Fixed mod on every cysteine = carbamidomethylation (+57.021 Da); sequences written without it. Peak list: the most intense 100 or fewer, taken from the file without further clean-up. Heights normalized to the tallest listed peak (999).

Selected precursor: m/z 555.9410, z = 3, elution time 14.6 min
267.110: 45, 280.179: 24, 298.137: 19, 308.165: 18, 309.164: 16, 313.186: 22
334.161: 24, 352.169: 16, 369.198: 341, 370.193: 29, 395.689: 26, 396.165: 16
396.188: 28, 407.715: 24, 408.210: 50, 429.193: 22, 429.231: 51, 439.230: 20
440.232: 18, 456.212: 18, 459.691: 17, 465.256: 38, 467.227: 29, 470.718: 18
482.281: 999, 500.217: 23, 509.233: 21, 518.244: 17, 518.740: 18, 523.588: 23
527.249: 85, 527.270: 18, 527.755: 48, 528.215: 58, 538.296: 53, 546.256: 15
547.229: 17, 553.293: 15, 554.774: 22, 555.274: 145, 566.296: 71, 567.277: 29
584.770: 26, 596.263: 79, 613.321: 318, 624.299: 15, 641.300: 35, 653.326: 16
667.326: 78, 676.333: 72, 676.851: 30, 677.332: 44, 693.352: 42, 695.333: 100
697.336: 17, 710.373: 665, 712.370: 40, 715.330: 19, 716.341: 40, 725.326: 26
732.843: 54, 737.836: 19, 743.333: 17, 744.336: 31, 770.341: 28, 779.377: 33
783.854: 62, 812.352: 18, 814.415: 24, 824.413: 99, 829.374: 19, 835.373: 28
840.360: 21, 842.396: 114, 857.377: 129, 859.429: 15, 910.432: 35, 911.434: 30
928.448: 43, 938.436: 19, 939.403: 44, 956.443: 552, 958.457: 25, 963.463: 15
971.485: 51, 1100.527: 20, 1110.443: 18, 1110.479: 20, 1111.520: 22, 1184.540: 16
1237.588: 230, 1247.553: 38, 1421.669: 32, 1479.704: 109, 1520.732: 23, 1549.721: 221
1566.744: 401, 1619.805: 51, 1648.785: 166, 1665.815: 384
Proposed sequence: VSELHEFNPMLGHR
Posterior probability: 99%
Competing matches: none in contention
Elemental formula: C73H112N22O21S | Species: Akkermansia muciniphila
Peak identities: 482.281: y4 | 710.373: y6 | 956.443: b8 | 1566.744: y13 | 1665.815: p | 369.198: y3 | 613.321: y5 | 1237.588: y10 | 1549.721: y13-NH3 | 842.396: b7 | 1479.704: y12 | 695.333: b6 | 824.413: y7 | 527.249: b9++ | 667.326: y11-NH3++ | 566.296: b5 | 528.215: internal-HEFN | 538.296: a5 | 429.231: b4 | 971.485: y8 | 527.755: b9++ isotope | 267.110: internal-HE | 939.403: b8-NH3 | 928.448: a8 | 693.352: y6-NH3 | 465.256: y4-NH3 | 509.233: internal-ELHE | 1100.527: y9 | 737.836: b13-NH3++ | 298.137: b3-H2O | 938.436: b8-H2O | 518.740: b9-NH3++ | 518.244: b9-H2O++ | 1184.540: b10 | 352.169: y3-NH3

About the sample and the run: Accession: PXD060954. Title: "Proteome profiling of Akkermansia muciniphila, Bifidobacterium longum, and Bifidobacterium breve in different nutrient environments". Derived from Akkermansia muciniphila ATCC BAA-835. Sample conditions: strain: ATCC BAA-835; treatment: monoculture; medium: BHI base medium; material: cell pellet; time: 24 h. Proteins were subjected to digestion with trypsin. Instrument for these spectra: timsTOF Pro.